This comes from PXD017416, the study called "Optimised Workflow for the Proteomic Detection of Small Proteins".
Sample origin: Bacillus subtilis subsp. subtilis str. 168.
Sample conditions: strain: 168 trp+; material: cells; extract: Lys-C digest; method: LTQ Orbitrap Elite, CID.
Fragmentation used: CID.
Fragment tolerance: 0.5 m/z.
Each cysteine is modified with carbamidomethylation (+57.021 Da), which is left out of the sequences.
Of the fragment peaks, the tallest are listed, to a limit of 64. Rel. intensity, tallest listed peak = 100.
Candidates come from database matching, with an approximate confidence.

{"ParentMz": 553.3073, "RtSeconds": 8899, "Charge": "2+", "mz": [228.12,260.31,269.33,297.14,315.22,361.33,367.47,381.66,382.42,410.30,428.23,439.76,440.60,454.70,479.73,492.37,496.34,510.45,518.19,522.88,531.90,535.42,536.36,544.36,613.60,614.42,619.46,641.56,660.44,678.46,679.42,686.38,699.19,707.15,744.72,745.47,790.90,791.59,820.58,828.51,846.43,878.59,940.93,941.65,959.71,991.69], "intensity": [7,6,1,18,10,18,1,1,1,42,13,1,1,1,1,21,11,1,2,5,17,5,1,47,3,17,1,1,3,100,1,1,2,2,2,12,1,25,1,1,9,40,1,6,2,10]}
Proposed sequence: (+43.01)-ALSIWMTLK (strong)
Mods: carbamylation on the N-terminus | Chemical formula: C51H84N12O13S | Theoretical neutral mass: 1104.6002 Da | Bonds covered: 7 of 8 | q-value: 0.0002 | Source protein: Catabolic NAD-specific glutamate dehydrogenase RocG (rocG, P39633) | Residues: 96-104 | Taxon: Bacillus subtilis | Order not shown by the fragments: L8-K9
Identified fragments: b(2) = 228.12 | y(2) = 260.31 | b(3)-H2O = 297.14 | b(3) = 315.22 | y(3) = 361.33 | b(4)-H2O = 410.30 | b(4) = 428.23 | y(4) = 492.37 | y(8)++ = 496.34 | prec-H2O++ = 544.36 | b(5) = 614.42 | y(5)-H2O = 660.44 | y(5) = 678.46 | y(5) M+1 = 679.42 | b(6) = 745.47 | y(6) = 791.59 | b(7) = 846.43 | y(7) = 878.59 | b(8)-H2O = 941.65 | y(8) = 991.69